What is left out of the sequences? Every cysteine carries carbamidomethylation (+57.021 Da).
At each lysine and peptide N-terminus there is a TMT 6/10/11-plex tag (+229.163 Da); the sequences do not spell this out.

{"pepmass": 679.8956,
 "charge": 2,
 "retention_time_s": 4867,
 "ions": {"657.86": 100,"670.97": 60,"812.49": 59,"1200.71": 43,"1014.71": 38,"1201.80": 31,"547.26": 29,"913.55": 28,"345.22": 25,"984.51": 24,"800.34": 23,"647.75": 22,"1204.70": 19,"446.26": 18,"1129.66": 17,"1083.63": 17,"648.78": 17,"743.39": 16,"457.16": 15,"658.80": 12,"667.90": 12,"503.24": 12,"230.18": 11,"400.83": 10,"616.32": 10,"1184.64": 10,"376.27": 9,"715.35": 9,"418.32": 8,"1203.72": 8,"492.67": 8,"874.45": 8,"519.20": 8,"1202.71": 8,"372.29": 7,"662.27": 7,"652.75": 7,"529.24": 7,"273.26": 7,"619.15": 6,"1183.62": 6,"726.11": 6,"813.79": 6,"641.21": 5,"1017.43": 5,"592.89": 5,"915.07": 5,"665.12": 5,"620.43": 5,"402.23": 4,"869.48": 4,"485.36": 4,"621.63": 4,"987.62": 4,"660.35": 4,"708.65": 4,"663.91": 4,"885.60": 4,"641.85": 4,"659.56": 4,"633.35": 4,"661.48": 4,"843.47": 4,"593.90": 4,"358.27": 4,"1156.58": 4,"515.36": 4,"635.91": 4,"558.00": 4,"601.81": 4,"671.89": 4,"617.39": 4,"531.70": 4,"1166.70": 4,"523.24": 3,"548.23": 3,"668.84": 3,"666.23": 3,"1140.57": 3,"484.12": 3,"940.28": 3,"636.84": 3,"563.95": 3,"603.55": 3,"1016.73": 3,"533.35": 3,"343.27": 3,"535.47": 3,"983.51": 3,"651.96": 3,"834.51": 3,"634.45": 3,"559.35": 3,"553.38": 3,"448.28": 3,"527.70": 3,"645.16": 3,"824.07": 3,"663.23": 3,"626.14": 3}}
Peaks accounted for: 345.22 = b1+; 418.32 = a2+; 446.26 = b2+ or y4+; 519.20 = a3+; 529.24 = b3-H2O+; 547.26 = b3+; 548.23 = b3+ M+1; 559.35 = y5+; 616.32 = y6+ or a4+; 670.97 = prec-H2O++; 715.35 = y7+; 743.39 = b5+; 800.34 = b6+; 812.49 = y8+; 913.55 = y9+ or b7+; 984.51 = b8+; 1014.71 = y10+; 1083.63 = b9+; 1166.70 = b10-H2O+; 1184.64 = b10+
Sequence: DTTPVGLAVTR (secure, 99%)
Modifications: only the fixed ones; Formula: C56[13C]4H104N15[15N]O19; Bonds covered: 8 of 10; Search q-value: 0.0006; From protein: Uncharacterized protein (PAPYR_468, A0ABQ8UY47); Residues: 127-137; Precursor neutral mass: 1357.777 Da; Residues the ladder does not order: L7-A8

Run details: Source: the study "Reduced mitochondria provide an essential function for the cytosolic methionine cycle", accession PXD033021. Biological source: Paratrimastix pyriformis. Conditions of this sample: material: cells; tmt channels: differential centrifugation subcellular fractions (LOPIT). Protease used: trypsin. Instrument: Orbitrap Fusion; fragmentation: CID. Fragment masses are of low resolution, good to about 0.5 m/z.